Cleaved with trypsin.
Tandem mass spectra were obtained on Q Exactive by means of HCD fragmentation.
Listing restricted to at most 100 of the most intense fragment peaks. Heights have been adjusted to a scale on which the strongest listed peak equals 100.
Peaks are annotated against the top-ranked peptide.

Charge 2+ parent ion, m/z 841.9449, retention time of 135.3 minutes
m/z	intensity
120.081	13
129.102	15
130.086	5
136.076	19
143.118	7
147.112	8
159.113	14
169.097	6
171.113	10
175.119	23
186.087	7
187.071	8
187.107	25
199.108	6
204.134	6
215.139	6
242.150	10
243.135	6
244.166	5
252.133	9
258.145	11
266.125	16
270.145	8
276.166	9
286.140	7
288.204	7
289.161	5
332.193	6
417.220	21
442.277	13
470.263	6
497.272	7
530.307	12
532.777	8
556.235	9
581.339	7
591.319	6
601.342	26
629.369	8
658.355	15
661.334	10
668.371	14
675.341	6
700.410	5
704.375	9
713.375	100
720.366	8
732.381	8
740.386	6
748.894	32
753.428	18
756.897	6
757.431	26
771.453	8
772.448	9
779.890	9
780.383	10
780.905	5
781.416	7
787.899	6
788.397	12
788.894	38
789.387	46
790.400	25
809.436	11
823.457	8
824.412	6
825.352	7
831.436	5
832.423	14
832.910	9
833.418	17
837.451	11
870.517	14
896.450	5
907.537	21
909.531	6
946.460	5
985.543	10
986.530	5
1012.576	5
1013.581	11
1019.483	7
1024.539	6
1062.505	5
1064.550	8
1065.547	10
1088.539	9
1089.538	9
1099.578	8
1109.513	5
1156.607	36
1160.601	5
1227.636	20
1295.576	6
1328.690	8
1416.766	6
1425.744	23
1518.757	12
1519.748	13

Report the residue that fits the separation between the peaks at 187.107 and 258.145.
Delta = 71.038; match: alanine (A) (residue mass 71.037).

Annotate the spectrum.
y1: 175.119
y2: 289.161
y4: 417.220
y5: 530.307
y6: 601.342
y7: 700.410
y8: 757.431
y9: 870.517
y10: 985.543
y11: 1099.578
y12: 1156.607
y13: 1227.636
y14: 1328.690
y15: 1425.744
y15 2+: 713.375
y16 2+: 748.894
b2: 187.107
b3: 258.145
y15-H2O 2+: 704.375
y16-NH3 2+: 740.386
b2-H2O: 169.097
a2: 159.113
internal-ALG: 242.150
internal-APT-H2O: 252.133
internal-APT: 270.145
internal-DLG: 286.140
internal-PTAGND: 556.235

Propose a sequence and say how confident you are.
SVAPTAGNDLGVALGANR
Confidence: almost certain